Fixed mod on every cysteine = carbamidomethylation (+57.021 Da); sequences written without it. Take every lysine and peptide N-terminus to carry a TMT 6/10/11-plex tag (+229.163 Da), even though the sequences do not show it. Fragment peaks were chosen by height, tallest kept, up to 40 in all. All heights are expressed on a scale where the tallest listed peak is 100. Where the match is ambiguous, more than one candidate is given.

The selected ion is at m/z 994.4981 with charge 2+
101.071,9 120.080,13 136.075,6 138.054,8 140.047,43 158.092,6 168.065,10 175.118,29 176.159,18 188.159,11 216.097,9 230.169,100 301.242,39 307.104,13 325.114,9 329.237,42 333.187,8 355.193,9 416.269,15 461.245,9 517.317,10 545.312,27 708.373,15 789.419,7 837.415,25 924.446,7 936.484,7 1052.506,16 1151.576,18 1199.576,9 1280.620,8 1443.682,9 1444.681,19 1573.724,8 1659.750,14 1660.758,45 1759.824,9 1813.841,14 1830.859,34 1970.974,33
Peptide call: VSEYESQFSQLQASR
Assignment confidence: confident
Modifications: only the fixed ones; Calculated monoisotopic mass: 1986.9850 Da; Precursor mass error: -1.7 ppm; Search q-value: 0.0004; Taxon: Nematostella vectensis
Marked peaks:
101.071,9[Imm-Q] 120.080,13[Imm-F] 136.075,6[Imm-Y] 138.054,8[none] 140.047,43[none] 158.092,6[y1-NH3] 168.065,10[none] 175.118,29[y1] 176.159,18[none] 188.159,11[none] 216.097,9[int(SQ)] 230.169,100[cleaved tag] 301.242,39[a1] 307.104,13[none] 325.114,9[none] 329.237,42[b1] 333.187,8[y3] 355.193,9[none] 416.269,15[b2] 461.245,9[y4] 517.317,10[a3] 545.312,27[b3] 708.373,15[b4] 789.419,7[y7] 837.415,25[b5] 924.446,7[b6] 936.484,7[y8] 1052.506,16[b7] 1151.576,18[y10] 1199.576,9[b8] 1280.620,8[y11] 1443.682,9[y12] 1444.681,19[none] 1573.724,8[none] 1659.750,14[y14] 1660.758,45[none] 1759.824,9[none] 1813.841,14[none] 1830.859,34[none] 1970.974,33[none]

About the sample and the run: Sample from Nematostella vectensis. The digestion used trypsin. Spectra from Q Exactive.